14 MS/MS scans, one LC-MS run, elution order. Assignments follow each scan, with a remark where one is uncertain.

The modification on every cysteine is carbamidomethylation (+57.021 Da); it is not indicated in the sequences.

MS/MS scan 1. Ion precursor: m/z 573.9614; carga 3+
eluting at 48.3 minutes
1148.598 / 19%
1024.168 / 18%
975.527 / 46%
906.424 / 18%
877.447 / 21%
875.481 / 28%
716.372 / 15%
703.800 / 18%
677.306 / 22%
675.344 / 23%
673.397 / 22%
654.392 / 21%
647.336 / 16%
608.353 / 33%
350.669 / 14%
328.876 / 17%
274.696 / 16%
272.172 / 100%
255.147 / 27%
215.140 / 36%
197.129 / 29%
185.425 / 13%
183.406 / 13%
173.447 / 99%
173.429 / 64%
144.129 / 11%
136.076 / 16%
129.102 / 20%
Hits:
#1 ELQGPGYTSNSSVKPR: probable
Chemical formula: C73H118N22O26 | Precursor mass error: +2.1 ppm | Species: Mus musculus
Ion assignments: 272.172 y2, 975.527 y9, 215.140 a2, 255.147 y2-NH3, 675.344 y13 2+, 673.397 y6, 136.076 Imm-Y

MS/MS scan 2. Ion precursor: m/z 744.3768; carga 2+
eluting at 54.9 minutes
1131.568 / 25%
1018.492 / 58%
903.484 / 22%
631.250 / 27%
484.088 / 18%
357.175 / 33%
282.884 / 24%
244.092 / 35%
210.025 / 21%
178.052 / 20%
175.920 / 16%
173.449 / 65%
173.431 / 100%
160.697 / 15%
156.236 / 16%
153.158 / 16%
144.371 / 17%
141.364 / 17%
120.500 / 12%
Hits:
#1 NEIIQQTEQQTR: probable
Chemical formula: C60H102N20O24 | Precursor mass error: +1.0 ppm | Species: Mus musculus
Ion assignments: 1018.492 y8, 244.092 b2, 357.175 b3, 1131.568 y9

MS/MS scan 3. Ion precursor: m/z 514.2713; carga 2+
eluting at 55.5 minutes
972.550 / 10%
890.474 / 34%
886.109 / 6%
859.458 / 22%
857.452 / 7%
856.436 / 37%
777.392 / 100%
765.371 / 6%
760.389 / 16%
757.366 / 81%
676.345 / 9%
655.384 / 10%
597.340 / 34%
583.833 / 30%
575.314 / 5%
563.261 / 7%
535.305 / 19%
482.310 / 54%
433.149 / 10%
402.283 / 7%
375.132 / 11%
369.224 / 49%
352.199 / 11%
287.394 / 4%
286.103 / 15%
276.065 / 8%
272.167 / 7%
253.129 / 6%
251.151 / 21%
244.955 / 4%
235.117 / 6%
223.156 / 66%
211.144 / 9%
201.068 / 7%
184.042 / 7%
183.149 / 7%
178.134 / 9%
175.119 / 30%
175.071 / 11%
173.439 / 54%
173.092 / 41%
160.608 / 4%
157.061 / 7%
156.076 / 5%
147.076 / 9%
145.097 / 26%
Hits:
#1 HITLLCDR: secure
Chemical formula: C43H74N14O13S | Precursor mass error: -0.0 ppm | Species: Mus musculus
Ion assignments: 777.392 y6, 223.156 a2, 890.474 y7, 175.119 y1, 251.151 b2, 352.199 b3, 433.149 y3-NH3, 676.345 y5, 563.261 y4
Likely interfering peptide: TAVCDIPPR, 2+, precursor 514.76. Ions: 173.092 b2, 369.224 y3, 482.310 y4, 597.340 y5, 757.366 y6, 856.436 y7

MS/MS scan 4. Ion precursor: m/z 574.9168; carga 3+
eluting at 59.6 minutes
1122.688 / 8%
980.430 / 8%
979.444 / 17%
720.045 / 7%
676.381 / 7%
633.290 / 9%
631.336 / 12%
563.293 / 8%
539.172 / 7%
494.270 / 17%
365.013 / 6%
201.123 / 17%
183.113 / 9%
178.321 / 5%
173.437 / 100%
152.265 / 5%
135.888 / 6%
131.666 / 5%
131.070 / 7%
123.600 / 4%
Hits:
#1 EVDNSAQGCMHAFTR: uncertain
Ion assignments: 494.270 y4, 201.123 a2, 631.336 y5, 633.290 y11 2+

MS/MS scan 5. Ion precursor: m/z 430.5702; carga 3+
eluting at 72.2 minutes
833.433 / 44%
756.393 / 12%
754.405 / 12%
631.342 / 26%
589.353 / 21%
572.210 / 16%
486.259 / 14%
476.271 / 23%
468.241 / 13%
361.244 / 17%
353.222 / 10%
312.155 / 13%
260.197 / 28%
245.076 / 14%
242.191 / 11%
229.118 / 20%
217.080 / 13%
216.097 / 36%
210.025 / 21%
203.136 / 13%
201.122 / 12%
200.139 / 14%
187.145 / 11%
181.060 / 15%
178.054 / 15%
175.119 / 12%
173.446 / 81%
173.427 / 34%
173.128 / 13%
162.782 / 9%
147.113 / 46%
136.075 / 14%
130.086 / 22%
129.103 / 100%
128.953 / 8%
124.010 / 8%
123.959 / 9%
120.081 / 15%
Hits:
#1 SQLKDELDTLK: secure
Chemical formula: C55H96N14O21 | Precursor mass error: +1.0 ppm | Species: Mus musculus
Ion assignments: 129.103 y1-H2O, 147.113 y1, 216.097 b2, 260.197 y2, 476.271 y4, 130.086 y1-NH3, 589.353 y5, 361.244 y3, 312.155 b3-NH3

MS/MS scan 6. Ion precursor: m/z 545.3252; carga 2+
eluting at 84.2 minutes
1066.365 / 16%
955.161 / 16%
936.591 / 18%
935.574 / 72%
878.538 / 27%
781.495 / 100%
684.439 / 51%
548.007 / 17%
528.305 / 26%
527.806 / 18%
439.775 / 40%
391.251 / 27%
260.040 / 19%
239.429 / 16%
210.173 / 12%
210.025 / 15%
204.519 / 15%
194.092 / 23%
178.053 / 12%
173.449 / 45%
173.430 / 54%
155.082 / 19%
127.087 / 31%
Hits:
#1 GPGPPPLLVSR: probable
Chemical formula: C50H84N14O13 | Precursor mass error: +1.5 ppm | Species: Mus musculus
Ion assignments: 781.495 y7, 935.574 y9, 684.439 y6, 439.775 y8 2+, 127.087 a2, 878.538 y8, 391.251 y7 2+, 194.092 b3-H2O, 155.082 b2

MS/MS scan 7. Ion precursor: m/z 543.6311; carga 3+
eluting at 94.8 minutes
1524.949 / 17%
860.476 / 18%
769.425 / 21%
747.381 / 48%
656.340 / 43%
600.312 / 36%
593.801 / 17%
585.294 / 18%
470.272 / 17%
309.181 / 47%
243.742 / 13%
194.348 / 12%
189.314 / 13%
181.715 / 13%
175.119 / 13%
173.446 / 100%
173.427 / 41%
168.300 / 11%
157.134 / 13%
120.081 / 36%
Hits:
#1 RTDGGLFLLADVSHK: probable
Chemical formula: C72H117N21O22 | Precursor mass error: +2.0 ppm | Species: Mus musculus
Ion assignments: 747.381 b7, 656.340 y6, 120.081 Imm-F, 600.312 b6, 769.425 y7, 585.294 y5, 860.476 b8, 470.272 y4

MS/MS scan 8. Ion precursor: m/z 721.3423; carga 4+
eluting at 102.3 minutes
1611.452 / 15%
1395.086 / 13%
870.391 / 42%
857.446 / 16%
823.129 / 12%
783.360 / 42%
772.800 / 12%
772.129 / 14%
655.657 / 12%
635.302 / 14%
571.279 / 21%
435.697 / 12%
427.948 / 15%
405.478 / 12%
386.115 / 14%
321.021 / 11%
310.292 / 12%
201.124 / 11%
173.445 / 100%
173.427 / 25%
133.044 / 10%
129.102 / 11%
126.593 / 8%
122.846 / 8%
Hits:
#1 QGCGIPTHYICVLNTANLSPDHMQR: uncertain
Ion assignments: 783.360 y6, 870.391 y7, 571.279 y4, 386.115 b4-NH3, 635.302 y11 2+, 435.697 y7 2+, 133.044 Imm-C(cam)

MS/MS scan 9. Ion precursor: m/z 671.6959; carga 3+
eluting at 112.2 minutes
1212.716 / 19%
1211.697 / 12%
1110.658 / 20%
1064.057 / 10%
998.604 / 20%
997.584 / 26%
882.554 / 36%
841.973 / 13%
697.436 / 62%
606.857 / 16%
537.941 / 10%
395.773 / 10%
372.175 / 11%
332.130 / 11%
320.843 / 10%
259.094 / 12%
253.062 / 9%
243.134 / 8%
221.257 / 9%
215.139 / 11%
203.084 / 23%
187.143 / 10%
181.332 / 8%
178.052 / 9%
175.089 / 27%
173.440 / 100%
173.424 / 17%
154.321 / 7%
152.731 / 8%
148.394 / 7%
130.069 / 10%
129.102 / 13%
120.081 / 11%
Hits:
#1 MAELEEVTLDGKPLQALR: probable
Chemical formula: C87H149N23O29S | Precursor mass error: +2.3 ppm | Species: Mus musculus
Ion assignments: 697.436 y6, 882.554 y8, 175.089 a2, 997.584 y9, 203.084 b2, 1110.658 y10, 1211.697 y11, 332.130 b3, 372.175 internal ELE

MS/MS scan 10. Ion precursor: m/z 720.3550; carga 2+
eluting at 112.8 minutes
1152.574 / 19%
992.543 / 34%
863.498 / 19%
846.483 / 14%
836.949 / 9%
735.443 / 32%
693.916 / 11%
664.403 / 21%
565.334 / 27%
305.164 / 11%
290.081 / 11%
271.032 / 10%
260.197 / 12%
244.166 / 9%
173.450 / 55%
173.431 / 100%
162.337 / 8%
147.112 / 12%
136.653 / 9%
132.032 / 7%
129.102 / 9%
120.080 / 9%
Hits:
#1 VGMCEQAVSAFLK: secure
Chemical formula: C62H102N16O19S2 | Precursor mass error: +0.4 ppm | Species: Mus musculus
Ion assignments: 992.543 y9, 735.443 y7, 565.334 y5, 664.403 y6, 863.498 y8, 1152.574 y10, 147.112 y1, 260.197 y2, 290.081 internal CE, 129.102 a2, 120.080 Imm-F

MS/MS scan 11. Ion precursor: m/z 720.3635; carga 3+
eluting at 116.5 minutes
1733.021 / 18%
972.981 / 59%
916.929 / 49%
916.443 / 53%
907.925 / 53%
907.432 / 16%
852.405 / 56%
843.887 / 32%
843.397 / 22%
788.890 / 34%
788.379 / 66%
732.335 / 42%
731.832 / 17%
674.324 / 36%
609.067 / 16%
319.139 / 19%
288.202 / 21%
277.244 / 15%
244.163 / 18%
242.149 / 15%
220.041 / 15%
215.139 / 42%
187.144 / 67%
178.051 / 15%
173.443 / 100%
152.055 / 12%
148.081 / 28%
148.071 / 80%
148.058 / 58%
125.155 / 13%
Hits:
#1 TLLQQLDCLDQEREELR: probable
Chemical formula: C89H151N27O33S | Precursor mass error: -0.1 ppm | Species: Mus musculus
Ion assignments: 187.144 a2, 788.379 y12 2+, 972.981 y15 2+, 852.405 y13 2+, 907.925 y14-NH3 2+, 916.443 y14 2+, 215.139 b2, 674.324 y10 2+, 843.887 y13-NH3 2+, 843.397 y13-H2O 2+, 288.202 y2, 731.832 y11 2+, 907.432 y14-H2O 2+, 242.149 internal LQ

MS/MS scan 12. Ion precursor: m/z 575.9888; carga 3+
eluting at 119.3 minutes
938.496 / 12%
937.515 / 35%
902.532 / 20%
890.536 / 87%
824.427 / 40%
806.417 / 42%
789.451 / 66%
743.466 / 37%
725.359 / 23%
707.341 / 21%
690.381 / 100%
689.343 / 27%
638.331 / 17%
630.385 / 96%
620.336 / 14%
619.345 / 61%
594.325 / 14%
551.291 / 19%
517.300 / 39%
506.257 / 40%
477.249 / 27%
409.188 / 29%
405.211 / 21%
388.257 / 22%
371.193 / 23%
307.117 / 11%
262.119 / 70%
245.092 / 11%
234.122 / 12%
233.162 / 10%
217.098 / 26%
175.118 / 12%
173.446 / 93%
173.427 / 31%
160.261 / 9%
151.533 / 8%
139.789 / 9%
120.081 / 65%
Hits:
#1 VHNSLSSVLVALTTER: secure
Chemical formula: C74H128N22O25 | Precursor mass error: +1.4 ppm | Species: Mus musculus
Ion assignments: 690.381 y6, 789.451 y7, 619.345 y5, 806.417 b8-H2O, 824.427 b8, 506.257 y4, 937.515 b9, 725.359 b7, 707.341 b7-H2O, 405.211 y3, 902.532 y8, 551.291 b5, 638.331 b6, 175.118 y1
Likely interfering peptide: FNFIIEQIK, 2+, precursor 576.33. Ions: 262.119 b2, 388.257 y3, 409.188 b3, 517.300 y4, 630.385 y5, 743.466 y6, 890.536 y7

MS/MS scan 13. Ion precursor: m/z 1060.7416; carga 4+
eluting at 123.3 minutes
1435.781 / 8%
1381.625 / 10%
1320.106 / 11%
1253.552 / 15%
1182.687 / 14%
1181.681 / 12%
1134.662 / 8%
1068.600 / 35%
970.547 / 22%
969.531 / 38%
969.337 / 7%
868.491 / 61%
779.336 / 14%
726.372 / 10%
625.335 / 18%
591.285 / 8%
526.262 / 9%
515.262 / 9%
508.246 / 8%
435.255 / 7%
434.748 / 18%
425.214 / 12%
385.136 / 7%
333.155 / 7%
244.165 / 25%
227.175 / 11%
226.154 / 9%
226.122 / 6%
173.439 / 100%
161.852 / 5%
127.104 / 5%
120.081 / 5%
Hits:
#1 NAFSLADQESCEQASEVSETQTTDSDDIIVTPQAQTVPK: uncertain
Ion assignments: 868.491 y8, 969.531 y9, 1068.600 y10, 244.165 y2, 434.748 y8 2+, 1182.687 y11 isotope, 425.214 internal PQAQ, 1181.681 y11, 526.262 internal PQAQT, 226.154 y2-H2O, 515.262 b5-H2O, 333.155 b3, 120.081 Imm-F

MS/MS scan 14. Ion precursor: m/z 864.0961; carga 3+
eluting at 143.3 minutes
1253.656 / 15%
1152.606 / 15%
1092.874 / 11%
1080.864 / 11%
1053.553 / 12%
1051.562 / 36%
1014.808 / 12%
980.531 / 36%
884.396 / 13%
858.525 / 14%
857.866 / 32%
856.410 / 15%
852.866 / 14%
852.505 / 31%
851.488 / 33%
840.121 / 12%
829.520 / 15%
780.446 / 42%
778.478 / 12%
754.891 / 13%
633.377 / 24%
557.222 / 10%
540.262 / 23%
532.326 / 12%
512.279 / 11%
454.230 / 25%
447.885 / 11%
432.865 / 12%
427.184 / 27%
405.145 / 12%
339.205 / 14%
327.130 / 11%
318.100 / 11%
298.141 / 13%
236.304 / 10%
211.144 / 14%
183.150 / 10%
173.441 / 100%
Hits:
#1 ESQPEAEIPLQDTTAEAFTMLLR: probable
Chemical formula: C112H180N28O40S | Precursor mass error: +1.2 ppm | Species: Mus musculus
Ion assignments: 780.446 y6, 1051.562 y9, 980.531 y8, 851.488 y7, 427.184 internal PEAE, 454.230 internal PLQD, 633.377 y5, 856.410 a8, 1152.606 y10, 1253.656 y11, 339.205 internal PLQ, 298.141 internal PEA, 884.396 b8, 532.326 y4, 327.130 b3-H2O

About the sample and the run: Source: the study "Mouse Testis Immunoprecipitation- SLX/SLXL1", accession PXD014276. Taxon: Mus musculus. Immunoprecipitation of SLX/SLXL1 from mouse testis lysate followed by mass spectrometry. Testes from wild type, Slx knockout, Slxl1 knockout and double knockout males were compared to identify interacting proteins. Testis lysate IP with SLX/SLXL1 antibody on protein A Dynabeads, on-bead trypsin digestion, C18 desalting, nano LC (C18 50 cm, 180 min gradient), Orbitrap Fusion, data-dependent CID. Sample details: material: testis lysate; treatment: SLX/SLXL1 antibody immunoprecipitation. Protease for the digest: trypsin. Fragmentation type: HCD.